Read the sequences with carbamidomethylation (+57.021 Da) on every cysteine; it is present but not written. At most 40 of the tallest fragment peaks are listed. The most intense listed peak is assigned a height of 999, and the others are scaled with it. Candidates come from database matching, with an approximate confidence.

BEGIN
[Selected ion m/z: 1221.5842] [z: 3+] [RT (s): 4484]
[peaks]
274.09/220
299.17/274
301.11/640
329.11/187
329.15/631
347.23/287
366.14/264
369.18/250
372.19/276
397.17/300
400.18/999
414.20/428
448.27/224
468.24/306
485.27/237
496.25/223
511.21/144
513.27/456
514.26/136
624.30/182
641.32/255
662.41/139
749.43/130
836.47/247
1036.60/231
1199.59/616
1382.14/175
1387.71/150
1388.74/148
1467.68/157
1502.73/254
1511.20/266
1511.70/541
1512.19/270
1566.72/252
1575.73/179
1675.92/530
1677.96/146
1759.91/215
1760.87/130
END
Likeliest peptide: unknown
Measured neutral mass: 3661.731 Da

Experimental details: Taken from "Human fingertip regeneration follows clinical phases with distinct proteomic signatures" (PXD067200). The sample was taken from Homo sapiens. Sample details: material: wound fluid; clinical group: fingertip amputation wound; treatment: silicone finger cap. Protease: trypsin. The instrument was Q Exactive HF.